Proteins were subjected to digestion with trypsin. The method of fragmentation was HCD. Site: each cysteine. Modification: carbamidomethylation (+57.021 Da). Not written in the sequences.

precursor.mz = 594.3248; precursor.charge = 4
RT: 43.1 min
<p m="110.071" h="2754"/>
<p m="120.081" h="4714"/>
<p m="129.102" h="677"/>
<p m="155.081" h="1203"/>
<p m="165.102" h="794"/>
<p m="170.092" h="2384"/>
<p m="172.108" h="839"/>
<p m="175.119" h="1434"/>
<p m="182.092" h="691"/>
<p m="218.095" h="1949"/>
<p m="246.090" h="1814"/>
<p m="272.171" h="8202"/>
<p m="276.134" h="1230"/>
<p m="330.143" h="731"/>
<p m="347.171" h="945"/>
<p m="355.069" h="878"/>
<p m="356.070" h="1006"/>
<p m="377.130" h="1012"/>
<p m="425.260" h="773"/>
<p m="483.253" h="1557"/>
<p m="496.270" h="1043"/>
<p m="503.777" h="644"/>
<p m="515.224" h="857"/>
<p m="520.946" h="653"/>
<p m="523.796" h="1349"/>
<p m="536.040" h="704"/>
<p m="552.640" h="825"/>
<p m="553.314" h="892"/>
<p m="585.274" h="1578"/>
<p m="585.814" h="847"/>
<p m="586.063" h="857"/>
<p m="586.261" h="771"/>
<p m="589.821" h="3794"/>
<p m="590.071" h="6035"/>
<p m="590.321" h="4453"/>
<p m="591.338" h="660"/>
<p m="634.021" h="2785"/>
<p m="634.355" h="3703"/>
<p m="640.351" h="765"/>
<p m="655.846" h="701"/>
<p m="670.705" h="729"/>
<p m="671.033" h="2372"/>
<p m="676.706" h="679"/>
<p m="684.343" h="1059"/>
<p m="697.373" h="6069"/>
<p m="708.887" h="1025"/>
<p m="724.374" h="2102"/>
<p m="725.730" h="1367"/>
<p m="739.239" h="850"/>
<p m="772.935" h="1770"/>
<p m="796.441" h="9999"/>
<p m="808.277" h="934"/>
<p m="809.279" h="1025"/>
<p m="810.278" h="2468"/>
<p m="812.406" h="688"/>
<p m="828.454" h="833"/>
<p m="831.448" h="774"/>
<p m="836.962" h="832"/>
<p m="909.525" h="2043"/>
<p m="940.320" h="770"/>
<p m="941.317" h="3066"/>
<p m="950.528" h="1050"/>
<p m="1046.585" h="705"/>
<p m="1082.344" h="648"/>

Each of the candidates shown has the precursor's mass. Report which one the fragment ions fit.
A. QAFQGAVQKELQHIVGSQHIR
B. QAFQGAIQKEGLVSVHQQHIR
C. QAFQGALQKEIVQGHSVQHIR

Candidate A. b and y ions matched: 18 for A, 9 for B and 9 for C.

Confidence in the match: firm, 99%
Peaks accounted for:
ion	m/z
immonium H	110.071
immonium F	120.081
a2+	172.108
y1+	175.119
b2-H2O+	182.092
internal-FQ	276.134
b3-NH3+	330.143
b3+	347.171
y3+	425.260
b5-NH3+	515.224
y9++	523.796
y4+	553.314
b6-H2O+	585.274
b6-NH3+	586.261
p-H2O++++	589.821
p-NH3++++	590.071
p-NH3++++ M+1	590.321
y15+++	591.338
y17+++	634.021
y17+++ M+1	634.355
y5+	640.351
b12-H2O++	655.846
y18+++	676.706
b7-H2O+	684.343
y6+	697.373
y12++	708.887
b13-H2O++	724.374
y19+++	725.730
y13++	772.935
y7+	796.441
b8-H2O+	812.406
y14-NH3++	828.454
y14++	836.962
y8+	909.525
y17++	950.528
y9+	1046.585